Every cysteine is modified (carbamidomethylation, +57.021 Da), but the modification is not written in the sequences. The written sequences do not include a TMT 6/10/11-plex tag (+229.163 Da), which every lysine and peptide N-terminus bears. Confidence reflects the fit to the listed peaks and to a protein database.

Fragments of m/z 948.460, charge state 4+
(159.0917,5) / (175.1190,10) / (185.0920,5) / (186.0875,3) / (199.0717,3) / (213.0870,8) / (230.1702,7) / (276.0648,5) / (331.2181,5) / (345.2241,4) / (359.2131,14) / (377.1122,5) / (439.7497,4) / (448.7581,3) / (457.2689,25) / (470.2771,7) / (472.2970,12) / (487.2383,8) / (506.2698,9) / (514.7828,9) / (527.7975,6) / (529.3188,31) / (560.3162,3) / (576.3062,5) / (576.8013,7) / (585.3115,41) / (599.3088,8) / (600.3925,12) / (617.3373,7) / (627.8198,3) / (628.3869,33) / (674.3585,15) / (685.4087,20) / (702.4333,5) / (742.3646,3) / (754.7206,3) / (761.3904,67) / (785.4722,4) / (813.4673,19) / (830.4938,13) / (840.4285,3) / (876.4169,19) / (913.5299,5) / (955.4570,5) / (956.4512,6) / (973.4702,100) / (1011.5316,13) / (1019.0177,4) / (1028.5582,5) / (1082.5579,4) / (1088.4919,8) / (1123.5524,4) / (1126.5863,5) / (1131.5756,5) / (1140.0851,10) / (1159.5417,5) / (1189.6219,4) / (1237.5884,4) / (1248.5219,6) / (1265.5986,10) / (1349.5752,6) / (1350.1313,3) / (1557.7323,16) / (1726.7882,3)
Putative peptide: ELGVGQM(ox)DWGNNLGLRDLEVTCDPDSGGSQGLR - probable
Modified residues: oxidation on M7
Molecular formula: C154[13C]4H253N46[15N]O57S2
Calculated mass: 3789.7889 Da
Share of listed intensity explained: 67%
Bond coverage: 18 of 32
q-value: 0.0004
Protein's organism: Homo sapiens
Observed mass: 3789.811 Da
Fragment assignments:
(159.0917,5) immonium W / (175.1190,10) y1 / (185.0920,5) DP-CO internal / (186.0875,3) GQ internal / (199.0717,3) unknown / (213.0870,8) DP internal / (230.1702,7) intact tag / (276.0648,5) CD internal / (331.2181,5) a1 / (345.2241,4) y3 / (359.2131,14) b1 / (377.1122,5) TCD internal / (439.7497,4) unknown / (448.7581,3) unknown / (457.2689,25) unknown / (470.2771,7) unknown / (472.2970,12) b2 / (487.2383,8) y10++ / (506.2698,9) unknown / (514.7828,9) unknown / (527.7975,6) unknown / (529.3188,31) b3 / (560.3162,3) y5 / (576.3062,5) unknown / (576.8013,7) unknown / (585.3115,41) unknown / (599.3088,8) unknown / (600.3925,12) a4 / (617.3373,7) y6 / (627.8198,3) unknown / (628.3869,33) b4 / (674.3585,15) y7 / (685.4087,20) b5 / (702.4333,5) unknown / (742.3646,3) unknown / (754.7206,3) unknown / (761.3904,67) y8 / (785.4722,4) a6 / (813.4673,19) b6 / (830.4938,13) unknown / (840.4285,3) unknown / (876.4169,19) y9 / (913.5299,5) unknown / (955.4570,5) y10-H2O / (956.4512,6) y10-NH3 / (973.4702,100) y10 / (1011.5316,13) b8-CH4SO / (1019.0177,4) unknown / (1028.5582,5) unknown / (1082.5579,4) unknown / (1088.4919,8) y11 / (1123.5524,4) unknown / (1126.5863,5) unknown / (1131.5756,5) unknown / (1140.0851,10) unknown / (1159.5417,5) unknown / (1189.6219,4) unknown / (1237.5884,4) unknown / (1248.5219,6) y12 / (1265.5986,10) y24++ / (1349.5752,6) y13 / (1350.1313,3) y25-NH3++ / (1557.7323,16) unknown / (1726.7882,3) unknown

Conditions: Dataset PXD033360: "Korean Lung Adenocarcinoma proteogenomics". The specimen is from Homo sapiens. Sample details: material: lung tissue; clinical group: never-smoker lung adenocarcinoma without EGFR or ALK alteration; extract: tryptic peptides, high-pH reversed-phase fraction, global proteome; fraction: 6. Enzyme used for proteolysis: trypsin. Data were collected with HCD fragmentation on Q Exactive.